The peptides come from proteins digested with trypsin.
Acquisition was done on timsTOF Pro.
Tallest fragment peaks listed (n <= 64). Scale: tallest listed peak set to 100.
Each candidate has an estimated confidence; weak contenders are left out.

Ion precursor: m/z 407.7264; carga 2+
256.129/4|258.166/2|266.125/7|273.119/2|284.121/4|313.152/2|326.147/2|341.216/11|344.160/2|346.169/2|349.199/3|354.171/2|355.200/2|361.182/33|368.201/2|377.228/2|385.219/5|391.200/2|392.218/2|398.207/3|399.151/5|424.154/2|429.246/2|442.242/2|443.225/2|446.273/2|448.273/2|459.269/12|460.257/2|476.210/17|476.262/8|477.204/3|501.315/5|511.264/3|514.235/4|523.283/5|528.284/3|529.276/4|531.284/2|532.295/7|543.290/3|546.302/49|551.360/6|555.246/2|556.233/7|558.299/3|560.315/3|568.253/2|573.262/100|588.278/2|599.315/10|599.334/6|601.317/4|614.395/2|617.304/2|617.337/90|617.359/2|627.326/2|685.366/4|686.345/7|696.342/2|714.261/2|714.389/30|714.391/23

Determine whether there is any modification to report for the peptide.
No, there is none to report.

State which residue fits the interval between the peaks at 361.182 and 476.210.
The peaks are 115.028 apart, matching aspartate (D) with residue mass 115.027.

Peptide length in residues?
The peptide is 7 residues long.

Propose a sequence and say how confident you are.
1. KLPDADR | 0.99

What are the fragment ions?
mz,ion
361.182,y3
476.210,y4
573.262,y5
686.345,y6
273.119,y2-NH3
344.160,y3-NH3
555.246,y5-H2O
556.233,y5-NH3
399.151,int PDAD
Probably mixed in: VPASGQVR (2+), giving b4 355.200, y4 459.269, y5 546.302, y6 617.337, y7 714.389